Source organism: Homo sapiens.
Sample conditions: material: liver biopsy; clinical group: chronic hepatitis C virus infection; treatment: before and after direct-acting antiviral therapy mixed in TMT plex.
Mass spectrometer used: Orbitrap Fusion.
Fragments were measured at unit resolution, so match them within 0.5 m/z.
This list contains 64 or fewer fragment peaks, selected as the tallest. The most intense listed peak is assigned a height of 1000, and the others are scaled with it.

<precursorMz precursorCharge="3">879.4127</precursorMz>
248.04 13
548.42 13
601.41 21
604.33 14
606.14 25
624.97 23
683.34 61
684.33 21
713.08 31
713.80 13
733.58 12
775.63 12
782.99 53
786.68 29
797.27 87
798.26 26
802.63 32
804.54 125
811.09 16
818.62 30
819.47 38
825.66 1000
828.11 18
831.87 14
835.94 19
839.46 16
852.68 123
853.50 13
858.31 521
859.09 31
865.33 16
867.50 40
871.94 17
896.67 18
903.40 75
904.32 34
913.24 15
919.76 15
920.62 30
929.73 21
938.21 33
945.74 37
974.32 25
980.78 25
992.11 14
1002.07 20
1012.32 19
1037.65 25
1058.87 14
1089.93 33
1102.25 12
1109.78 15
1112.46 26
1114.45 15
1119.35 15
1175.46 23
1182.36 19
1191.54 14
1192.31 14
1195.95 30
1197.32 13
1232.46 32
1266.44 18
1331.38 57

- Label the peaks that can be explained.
  y7 (683.34), y7 M+1 (684.33), y14-H3PO4++ (713.08), b12-H3PO4++ (782.99), b5 (797.27), b5 M+1 (798.26), b13-H3PO4++ (818.62), b13-H2O++ (858.31), b13++ (867.50), y9 (903.40), y9 M+1 (904.32), y17++ (920.62), y10 (974.32), y18++ (1002.07), b18++ (1089.93)

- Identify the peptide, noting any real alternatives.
  [TMT6plex]-GM[Oxidation]SIYPGYM[Oxidation]S[Phospho]PHAGYPAGGLLR (confidence 0.99)

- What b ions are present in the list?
  b5, b13 and b18.

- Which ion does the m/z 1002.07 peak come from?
  The peak at m/z 1002.07 is the ion y18++, which here means the last 18 residues (YPGYMSPHAGYPAGGLLR), charge 2+.

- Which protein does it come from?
  Helicase ARIP4 (RAD54L2, Q9Y4B4), residues 1412 to 1433.